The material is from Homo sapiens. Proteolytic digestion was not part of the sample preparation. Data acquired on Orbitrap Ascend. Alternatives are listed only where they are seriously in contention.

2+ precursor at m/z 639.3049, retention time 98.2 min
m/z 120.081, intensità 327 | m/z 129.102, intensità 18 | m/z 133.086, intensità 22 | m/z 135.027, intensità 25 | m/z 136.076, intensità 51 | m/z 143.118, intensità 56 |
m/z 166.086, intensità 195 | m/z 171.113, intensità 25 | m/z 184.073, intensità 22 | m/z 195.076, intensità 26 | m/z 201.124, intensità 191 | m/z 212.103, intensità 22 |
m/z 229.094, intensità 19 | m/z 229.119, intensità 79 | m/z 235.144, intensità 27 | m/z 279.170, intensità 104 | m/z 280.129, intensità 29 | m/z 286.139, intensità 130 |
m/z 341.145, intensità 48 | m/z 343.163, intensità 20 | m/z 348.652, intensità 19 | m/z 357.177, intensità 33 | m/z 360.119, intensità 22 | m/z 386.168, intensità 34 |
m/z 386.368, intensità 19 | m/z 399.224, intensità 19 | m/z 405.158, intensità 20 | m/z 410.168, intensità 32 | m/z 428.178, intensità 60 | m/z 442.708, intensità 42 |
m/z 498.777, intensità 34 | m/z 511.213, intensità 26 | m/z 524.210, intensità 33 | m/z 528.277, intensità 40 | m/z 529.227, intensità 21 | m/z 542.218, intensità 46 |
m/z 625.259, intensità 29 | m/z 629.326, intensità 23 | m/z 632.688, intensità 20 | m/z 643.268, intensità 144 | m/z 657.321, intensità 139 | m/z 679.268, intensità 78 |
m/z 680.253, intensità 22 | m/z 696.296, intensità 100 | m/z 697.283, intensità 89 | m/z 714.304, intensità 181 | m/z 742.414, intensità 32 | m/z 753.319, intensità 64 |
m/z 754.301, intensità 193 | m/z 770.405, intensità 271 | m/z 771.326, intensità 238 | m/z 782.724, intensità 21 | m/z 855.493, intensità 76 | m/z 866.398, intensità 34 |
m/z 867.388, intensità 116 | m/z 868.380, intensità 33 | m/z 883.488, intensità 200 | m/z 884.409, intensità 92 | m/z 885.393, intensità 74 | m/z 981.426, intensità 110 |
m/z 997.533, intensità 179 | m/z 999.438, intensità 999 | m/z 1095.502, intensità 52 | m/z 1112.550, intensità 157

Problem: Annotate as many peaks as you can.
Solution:
- y1 +F, 166.086
- y2 +I, 279.170
- b2 +NP, 212.103
- b3 +E, 341.145
- b4 +S, 428.178
- b5 +N, 542.218
- b6 +T, 643.268
- b7 +A, 714.304
- b8 +G, 771.326
- b9 +L, 884.409
- b10 +D, 999.438
- b2-17, 195.076
- b4-18, 410.168
- b5-18, 524.210
- b6-18, 625.259
- b7-18, 696.296
- b7-17, 697.283
- b8-18, 753.319
- b8-17, 754.301
- b9-18, 866.398
- b9-17, 867.388
- b10-18, 981.426
- b11-17, 1095.502
- internal GL-28, 143.118
- internal GL, 171.113
- internal LD-28, 201.124
- internal LD, 229.119
- internal GLD, 286.139
- internal AGLD, 357.177
- internal GLDI, 399.224
- internal PESNT, 529.227
- imm(F), 120.081

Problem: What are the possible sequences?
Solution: NPESNTAGLDIF
Posterior probability: 98%
Other contenders: nothing close
Likely interfering peptide: REIEELLNNF/2 at m/z 638.83, with y2 280.129, b4 528.277, b5 657.321, b6 770.405, b7 883.488, b8 997.533